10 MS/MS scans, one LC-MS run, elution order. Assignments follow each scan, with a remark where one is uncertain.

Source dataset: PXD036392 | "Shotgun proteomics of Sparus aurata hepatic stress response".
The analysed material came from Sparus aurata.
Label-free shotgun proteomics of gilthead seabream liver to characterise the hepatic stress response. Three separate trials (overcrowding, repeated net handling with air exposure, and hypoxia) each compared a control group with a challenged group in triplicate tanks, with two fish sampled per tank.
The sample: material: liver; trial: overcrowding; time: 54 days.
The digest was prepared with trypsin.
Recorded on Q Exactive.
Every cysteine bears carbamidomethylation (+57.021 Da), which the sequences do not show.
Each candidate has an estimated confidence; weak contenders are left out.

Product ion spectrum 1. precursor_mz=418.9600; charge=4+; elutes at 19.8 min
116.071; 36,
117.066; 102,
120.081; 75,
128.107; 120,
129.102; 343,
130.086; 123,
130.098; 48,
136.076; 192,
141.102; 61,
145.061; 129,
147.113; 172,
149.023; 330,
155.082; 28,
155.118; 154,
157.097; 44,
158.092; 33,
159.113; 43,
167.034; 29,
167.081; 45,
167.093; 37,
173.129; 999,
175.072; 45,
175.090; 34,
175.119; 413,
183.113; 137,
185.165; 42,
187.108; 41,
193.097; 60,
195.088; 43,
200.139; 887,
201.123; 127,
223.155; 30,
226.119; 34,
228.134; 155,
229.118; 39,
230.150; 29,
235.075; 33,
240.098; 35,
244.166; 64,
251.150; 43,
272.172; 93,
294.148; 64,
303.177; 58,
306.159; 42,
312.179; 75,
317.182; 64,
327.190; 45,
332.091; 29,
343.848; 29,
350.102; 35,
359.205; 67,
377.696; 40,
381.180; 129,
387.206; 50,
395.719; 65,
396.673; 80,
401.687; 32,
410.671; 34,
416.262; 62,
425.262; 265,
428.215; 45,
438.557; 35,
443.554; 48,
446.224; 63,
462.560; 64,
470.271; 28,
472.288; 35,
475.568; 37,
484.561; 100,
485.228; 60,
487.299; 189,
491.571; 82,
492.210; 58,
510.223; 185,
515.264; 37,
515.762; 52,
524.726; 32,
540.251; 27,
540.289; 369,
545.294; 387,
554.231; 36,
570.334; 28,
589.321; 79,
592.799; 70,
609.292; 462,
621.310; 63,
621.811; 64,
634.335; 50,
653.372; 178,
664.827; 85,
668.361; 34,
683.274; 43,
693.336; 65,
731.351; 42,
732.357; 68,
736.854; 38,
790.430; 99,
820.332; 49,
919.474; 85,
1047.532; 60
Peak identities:
ion	m/z
y_1-NH3	158.092
a_2	173.129
y_1	175.119
b_2-H2O	183.113
b_2	201.123
y_2	312.179
y_5 2+	327.190
y_6-NH3 2+	387.206
y_6 2+	395.719
y_3	425.262
y_11 3+	443.554
y_12 3+	462.560
y_13 3+	491.571
y_8-H2O 2+	515.264
y_8-NH3 2+	515.762
y_4	540.289
y_9 2+	592.799
y_10 2+	621.310
y_10 2+ isotope	621.811
y_5	653.372
y_11 2+	664.827
y_12 2+	693.336
y_13 2+	736.854
y_6	790.430
y_7	919.474
y_8	1047.532
Ranked matches:
* TVSGSGHQEHIDIHR: very high
Modified residues: none | Error: +1.9 ppm | Share of listed intensity explained: 35% | Bond coverage: 13 of 14 | Neutral mass: 1671.811 Da

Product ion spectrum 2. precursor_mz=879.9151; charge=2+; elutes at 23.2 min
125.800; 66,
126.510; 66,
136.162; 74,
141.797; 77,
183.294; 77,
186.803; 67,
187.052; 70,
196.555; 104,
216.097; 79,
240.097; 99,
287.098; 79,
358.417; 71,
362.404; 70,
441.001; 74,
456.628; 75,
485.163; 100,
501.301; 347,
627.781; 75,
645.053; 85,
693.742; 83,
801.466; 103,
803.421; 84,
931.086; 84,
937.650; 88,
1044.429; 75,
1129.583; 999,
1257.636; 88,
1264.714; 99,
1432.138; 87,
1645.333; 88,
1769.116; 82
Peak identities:
ion	m/z
SQ internal	216.097
b_3	287.098
b_5-NH3	485.163
y_5	501.301
y_8	803.421
y_11	1129.583
y_12	1257.636
Ranked matches:
* GNDSQQPTQNSTPSGLK: high
Modified residues: none | Error: -1.3 ppm | Share of listed intensity explained: 48% | Bond coverage: 5 of 16 | Neutral mass: 1757.816 Da

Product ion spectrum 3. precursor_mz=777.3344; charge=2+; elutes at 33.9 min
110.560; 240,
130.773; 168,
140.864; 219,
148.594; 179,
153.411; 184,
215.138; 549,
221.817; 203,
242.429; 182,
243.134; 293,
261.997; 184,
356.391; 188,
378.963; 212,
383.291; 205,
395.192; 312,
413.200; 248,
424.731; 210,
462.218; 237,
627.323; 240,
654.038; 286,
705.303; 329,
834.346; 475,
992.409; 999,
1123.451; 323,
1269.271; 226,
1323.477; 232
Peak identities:
ion	m/z
a_2	215.138
b_2	243.134
b_4-H2O	413.200
y_4	462.218
y_7	705.303
y_8	834.346
y_10	992.409
y_11	1123.451
Ranked matches:
* ELSTMGTEGDAAEDK: high
Modified residues: none | Error: -1.3 ppm | Share of listed intensity explained: 48% | Bond coverage: 6 of 14 | Neutral mass: 1552.654 Da

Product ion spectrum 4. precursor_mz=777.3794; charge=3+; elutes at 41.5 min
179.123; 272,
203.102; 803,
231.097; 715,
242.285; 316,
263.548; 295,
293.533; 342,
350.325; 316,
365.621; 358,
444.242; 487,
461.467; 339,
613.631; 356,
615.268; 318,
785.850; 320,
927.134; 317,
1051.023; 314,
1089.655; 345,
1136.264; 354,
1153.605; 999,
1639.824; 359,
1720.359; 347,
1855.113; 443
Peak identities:
ion	m/z
a_2	203.102
b_2	231.097
y_4	444.242
y_11	1153.605
Ranked matches:
* TEEGESSVETKPISPVSEAPEK: low
Neutral mass: 2329.116 Da

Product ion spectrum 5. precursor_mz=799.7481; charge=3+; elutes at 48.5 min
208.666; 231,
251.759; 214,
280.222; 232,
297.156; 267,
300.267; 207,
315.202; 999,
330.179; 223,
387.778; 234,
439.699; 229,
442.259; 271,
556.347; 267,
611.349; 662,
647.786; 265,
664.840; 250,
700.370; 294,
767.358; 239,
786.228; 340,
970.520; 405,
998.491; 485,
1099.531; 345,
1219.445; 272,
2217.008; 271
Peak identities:
ion	m/z
QPA internal	297.156
y_3	315.202
y_6	611.349
b_14 2+	700.370
b_10	970.520
y_10	998.491
y_11	1099.531
Ranked matches:
* KPSEGVTLTGISQTGSDQPAQPAK: low
Neutral mass: 2396.222 Da

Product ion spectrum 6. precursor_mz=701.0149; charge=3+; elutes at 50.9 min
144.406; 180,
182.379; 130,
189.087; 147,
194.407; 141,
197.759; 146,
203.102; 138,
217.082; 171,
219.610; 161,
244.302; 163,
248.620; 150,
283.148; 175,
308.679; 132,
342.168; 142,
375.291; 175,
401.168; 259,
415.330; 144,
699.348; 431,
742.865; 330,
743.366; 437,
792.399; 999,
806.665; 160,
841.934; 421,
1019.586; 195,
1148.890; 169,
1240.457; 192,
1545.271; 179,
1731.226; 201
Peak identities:
ion	m/z
a_2	189.087
TT internal	203.102
b_2	217.082
b_4-H2O	401.168
y_13 2+	699.348
y_14 2+	742.865
y_14 2+ isotope	743.366
y_15 2+	792.399
y_16 2+	841.934
Ranked matches:
* SETTVVSPGTEGAPSSRPWR: high
Modified residues: none | Error: -0.3 ppm | Share of listed intensity explained: 53% | Bond coverage: 5 of 19 | Neutral mass: 2100.023 Da

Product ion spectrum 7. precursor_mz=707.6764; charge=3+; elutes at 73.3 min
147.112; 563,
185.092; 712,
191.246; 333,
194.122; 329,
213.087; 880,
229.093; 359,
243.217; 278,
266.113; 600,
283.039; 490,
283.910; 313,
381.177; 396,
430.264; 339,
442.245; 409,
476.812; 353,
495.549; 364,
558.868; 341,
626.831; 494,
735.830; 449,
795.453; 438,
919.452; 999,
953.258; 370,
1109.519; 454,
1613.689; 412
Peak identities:
ion	m/z
y_1	147.112
a_2	185.092
b_2	213.087
b_3-H2O	266.113
b_4	381.177
y_4	430.264
y_16 2+	919.452
Ranked matches:
* DPAPTSWDWRDHGAVSPVK: high
Modified residues: none | Error: -0.1 ppm | Share of listed intensity explained: 42% | Bond coverage: 5 of 18 | Neutral mass: 2120.007 Da

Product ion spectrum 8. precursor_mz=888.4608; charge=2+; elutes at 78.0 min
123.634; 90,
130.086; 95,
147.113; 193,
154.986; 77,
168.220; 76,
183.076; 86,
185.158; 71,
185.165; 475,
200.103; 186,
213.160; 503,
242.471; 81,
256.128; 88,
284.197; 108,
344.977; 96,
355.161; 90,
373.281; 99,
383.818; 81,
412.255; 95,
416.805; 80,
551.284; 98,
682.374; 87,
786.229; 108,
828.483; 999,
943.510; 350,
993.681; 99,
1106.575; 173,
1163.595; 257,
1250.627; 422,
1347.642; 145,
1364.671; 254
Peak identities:
ion	m/z
y_1-NH3	130.086
y_1	147.113
a_2	185.165
AQ internal	200.103
b_2	213.160
b_3	284.197
PQE internal	355.161
y_3	373.281
b_4	412.255
PQETLL internal	682.374
y_7	828.483
y_8	943.510
y_9	1106.575
y_10	1163.595
y_11	1250.627
y_12-NH3	1347.642
y_12	1364.671
Ranked matches:
* VLAQNSGYDPQETLLK: very high
Modified residues: none | Error: -1.7 ppm | Share of listed intensity explained: 80% | Bond coverage: 10 of 15 | Neutral mass: 1774.907 Da

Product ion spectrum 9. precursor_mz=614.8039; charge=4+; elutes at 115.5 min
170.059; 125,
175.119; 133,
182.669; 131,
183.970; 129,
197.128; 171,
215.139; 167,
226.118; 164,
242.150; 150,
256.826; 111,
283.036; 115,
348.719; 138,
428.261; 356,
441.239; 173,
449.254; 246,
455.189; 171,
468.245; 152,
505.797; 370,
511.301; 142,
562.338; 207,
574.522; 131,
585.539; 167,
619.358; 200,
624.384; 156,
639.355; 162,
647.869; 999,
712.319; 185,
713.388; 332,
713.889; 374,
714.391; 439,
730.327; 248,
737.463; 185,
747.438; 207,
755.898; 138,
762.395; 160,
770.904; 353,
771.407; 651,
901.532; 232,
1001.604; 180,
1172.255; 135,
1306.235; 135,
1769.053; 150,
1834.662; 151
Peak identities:
ion	m/z
y_1	175.119
a_2	215.139
y_7 2+	449.254
b_4-H2O	468.245
y_8 2+	505.797
y_9 2+	562.338
y_10 2+	619.358
y_11-NH3 2+	639.355
y_11 2+	647.869
b_6-H2O	712.319
y_12 2+	713.388
y_12 2+ isotope	713.889
y_12 2+ 2nd isotope	714.391
b_6	730.327
y_13-NH3 2+	762.395
y_13 2+	770.904
y_13 2+ isotope	771.407
Ranked matches:
* ELKDEDWDMGNIIHTLTNRR: high
Modified residues: none | Error: -2.0 ppm | Share of listed intensity explained: 57% | Bond coverage: 9 of 19 | Neutral mass: 2455.186 Da

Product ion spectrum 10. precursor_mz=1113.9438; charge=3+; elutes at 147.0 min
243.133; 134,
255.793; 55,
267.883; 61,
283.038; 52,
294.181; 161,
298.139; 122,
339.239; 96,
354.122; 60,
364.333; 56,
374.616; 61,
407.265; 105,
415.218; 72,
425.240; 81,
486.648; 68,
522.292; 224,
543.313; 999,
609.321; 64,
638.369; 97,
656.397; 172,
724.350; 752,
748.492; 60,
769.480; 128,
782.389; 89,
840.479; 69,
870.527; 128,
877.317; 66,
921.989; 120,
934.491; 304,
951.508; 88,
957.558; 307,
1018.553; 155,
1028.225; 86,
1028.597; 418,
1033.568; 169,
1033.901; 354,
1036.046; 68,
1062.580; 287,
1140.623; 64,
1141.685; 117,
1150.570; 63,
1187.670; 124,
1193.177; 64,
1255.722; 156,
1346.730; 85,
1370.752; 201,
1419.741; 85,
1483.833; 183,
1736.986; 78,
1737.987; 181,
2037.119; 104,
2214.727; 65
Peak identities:
ion	m/z
b_2	243.133
PPV internal	294.181
PEA internal	298.139
PLK internal	339.239
PPVL internal	407.265
VLDS internal	415.218
PVLD internal	425.240
PPVLD internal	522.292
y_5	543.313
PPVLDS internal	609.321
PLKPMA internal	638.369
y_6	656.397
y_7	769.480
y_16 2+	840.479
y_8	870.527
y_9	957.558
y_20 2+	1018.553
y_10	1028.597
y_11	1141.685
y_23 2+	1187.670
y_12	1255.722
y_13	1370.752
y_14	1483.833
y_17	1736.986
Ranked matches:
* LEPPVLDSDPLKPMAGPVLDNLASTLLPEAVK: high
Modified residues: none | Error: +1.4 ppm | Share of listed intensity explained: 55% | Bond coverage: 15 of 31 | Neutral mass: 3338.810 Da